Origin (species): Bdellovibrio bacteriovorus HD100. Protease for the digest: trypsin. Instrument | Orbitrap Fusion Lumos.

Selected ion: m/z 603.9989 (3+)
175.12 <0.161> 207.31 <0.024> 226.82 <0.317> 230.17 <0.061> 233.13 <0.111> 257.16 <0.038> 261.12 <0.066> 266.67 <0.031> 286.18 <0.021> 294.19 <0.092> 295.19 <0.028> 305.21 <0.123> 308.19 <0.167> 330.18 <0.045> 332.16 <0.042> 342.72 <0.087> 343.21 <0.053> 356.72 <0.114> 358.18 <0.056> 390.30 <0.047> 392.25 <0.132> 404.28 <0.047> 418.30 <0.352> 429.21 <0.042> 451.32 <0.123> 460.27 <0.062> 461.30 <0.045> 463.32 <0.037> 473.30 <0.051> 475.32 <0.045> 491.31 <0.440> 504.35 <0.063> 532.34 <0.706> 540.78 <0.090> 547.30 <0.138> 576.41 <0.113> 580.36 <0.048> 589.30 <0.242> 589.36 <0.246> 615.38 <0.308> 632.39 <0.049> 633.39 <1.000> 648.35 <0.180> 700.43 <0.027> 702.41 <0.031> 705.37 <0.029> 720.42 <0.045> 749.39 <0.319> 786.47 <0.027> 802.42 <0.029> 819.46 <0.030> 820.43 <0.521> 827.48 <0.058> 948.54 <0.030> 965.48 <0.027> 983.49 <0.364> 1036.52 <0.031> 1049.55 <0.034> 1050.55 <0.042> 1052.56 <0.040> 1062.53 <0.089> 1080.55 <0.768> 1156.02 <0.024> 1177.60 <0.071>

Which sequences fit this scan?
(tmtpro)-LNTPPYATTSWVR
Certainty: 0.99

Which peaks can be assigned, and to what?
[(175.12, "y1"), (233.13, "PY-CO internal"), (257.16, "y2-NH3"), (261.12, "PY internal"), (305.21, "tag ion"), (332.16, "PYA internal"), (358.18, "PPY internal"), (390.30, "a1"), (418.30, "b1"), (429.21, "PPYA internal"), (460.27, "y3"), (504.35, "a2"), (532.34, "b2"), (540.78, "y9^2"), (547.30, "y4"), (589.30, "y10^2"), (615.38, "b3-H2O"), (633.39, "b3"), (648.35, "y5"), (749.39, "y6"), (802.42, "y7-H2O"), (820.43, "y7"), (965.48, "y8-H2O"), (983.49, "y8"), (1062.53, "y9-H2O"), (1080.55, "y9"), (1177.60, "y10")]

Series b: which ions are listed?
b1, b2 and b3.

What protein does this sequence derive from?
DNA polymerase III polC-type (polC, Q6ML77), residues 25 to 37.

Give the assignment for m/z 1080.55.
The peak at m/z 1080.55 is assigned to y9, which represents the last 9 residues (PYATTSWVR), charge 1+.

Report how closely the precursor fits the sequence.
Theory gives m/z 603.9988; the error is then +0.2 ppm.